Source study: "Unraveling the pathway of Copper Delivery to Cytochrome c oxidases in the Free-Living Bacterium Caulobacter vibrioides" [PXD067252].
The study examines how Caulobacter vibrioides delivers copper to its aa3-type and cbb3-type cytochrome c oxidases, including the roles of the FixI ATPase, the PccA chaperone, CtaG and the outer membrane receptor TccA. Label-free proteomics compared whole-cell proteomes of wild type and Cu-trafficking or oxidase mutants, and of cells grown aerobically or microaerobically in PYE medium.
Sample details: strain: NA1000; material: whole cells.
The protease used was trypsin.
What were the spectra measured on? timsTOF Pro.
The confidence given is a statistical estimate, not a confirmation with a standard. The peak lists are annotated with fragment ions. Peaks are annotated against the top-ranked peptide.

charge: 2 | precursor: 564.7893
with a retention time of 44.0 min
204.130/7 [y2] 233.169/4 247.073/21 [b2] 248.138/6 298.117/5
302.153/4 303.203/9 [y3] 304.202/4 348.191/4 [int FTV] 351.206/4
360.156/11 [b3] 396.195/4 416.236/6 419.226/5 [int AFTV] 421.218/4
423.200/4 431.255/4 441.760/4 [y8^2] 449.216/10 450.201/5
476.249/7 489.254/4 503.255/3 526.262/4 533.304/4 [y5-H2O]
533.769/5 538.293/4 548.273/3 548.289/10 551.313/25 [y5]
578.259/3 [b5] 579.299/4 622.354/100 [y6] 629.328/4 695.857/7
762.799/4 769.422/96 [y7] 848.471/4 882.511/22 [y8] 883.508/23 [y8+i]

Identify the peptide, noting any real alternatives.
DMLFAFTVGK
Confidence: high

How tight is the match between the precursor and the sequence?
Error in ppm: -4.0 (calculated m/z 564.7915).

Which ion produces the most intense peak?
mz=622.354; ion=y6; description=the last 6 residues (AFTVGK), charge 1+

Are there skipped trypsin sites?
Count: 0.